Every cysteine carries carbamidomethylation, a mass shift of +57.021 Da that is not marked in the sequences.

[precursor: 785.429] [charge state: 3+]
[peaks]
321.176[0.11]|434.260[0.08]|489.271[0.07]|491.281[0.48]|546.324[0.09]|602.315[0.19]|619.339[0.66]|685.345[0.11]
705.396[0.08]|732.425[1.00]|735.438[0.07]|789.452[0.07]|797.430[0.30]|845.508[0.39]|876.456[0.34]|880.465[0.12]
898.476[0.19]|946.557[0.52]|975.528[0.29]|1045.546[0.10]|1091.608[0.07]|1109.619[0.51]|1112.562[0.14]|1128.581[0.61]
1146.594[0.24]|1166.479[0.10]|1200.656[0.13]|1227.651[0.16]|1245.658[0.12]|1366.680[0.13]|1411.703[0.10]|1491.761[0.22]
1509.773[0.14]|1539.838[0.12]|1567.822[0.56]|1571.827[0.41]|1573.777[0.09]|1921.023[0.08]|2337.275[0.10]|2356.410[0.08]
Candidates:
- GYQVHVLTFTVYTLLQGLSSK - very high, 99%
Modifications: none | Calculated mass: 2353.2682 Da | Matched intensity: 69% | Cleavages seen: 12 of 20 | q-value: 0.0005 | Protein match: Small subunit processome component 20 homolog (Utp20, Q5XG71) | Species: Mus musculus
Matched peaks: 321.18 is y3; 434.26 is y4; 491.28 is y5; 619.34 is y6; 732.43 is y7; 845.51 is y8; 946.56 is y9; 1109.62 is y10; 797.43 is b7; 898.48 is b8; 1045.55 is b9; 1146.59 is b10; 1245.66 is b11; 1509.77 is b13; 1921.02 is b17; 602.32 is y6-NH3; 1091.61 is y10-H2O; 1539.84 is y14-H2O; 880.47 is b8-H2O; 1128.58 is b10-H2O; 1227.65 is b11-H2O; 1491.76 is b13-H2O

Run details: Organism of origin: Mus musculus. The protease used was trypsin. These spectra were measured on timsTOF Pro. Fragment peaks have been charge-reduced to 1+ wherever their charge could be determined.